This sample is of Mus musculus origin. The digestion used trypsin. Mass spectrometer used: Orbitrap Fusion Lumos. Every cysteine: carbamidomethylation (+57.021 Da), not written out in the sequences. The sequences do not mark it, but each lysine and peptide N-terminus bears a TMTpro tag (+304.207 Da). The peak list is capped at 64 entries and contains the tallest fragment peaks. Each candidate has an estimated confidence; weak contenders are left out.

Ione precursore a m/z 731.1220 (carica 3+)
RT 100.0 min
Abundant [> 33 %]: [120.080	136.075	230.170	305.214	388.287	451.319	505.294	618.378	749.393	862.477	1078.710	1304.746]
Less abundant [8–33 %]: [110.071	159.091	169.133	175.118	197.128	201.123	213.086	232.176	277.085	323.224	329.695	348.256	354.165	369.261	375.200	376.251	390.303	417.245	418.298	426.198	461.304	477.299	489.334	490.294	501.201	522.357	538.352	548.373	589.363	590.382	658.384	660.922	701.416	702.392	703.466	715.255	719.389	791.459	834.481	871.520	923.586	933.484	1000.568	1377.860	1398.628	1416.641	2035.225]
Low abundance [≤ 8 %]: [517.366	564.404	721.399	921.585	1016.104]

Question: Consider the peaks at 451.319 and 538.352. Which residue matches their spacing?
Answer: Delta = 87.033; match: serine (S) (residue mass 87.032).

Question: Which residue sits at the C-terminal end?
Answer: The residue is lysine (K).

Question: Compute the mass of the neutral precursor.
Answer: 2190.344 Da; that is (m/z − 1.00728) times 3.

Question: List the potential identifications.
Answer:
- KLLDIEGLYSK	99%

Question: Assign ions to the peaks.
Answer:
imm. Y: 136.075
whole tag: 305.214
b1^2+: 369.261
y1: 451.319
y2: 538.352
b6^2+: 660.922
y3: 701.416
y5: 871.520
y6: 1000.568
b4: 1078.710
b7: 1377.860

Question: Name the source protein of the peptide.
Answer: MKIAA0225 protein (Nup205, Q6ZQG1), residues 2033 to 2043.

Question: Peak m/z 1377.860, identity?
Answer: The ion b7 accounts for m/z 1377.860: the first 7 residues (KLLDIEG), charge 1+.

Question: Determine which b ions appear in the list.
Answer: b1, b4, b6 and b7.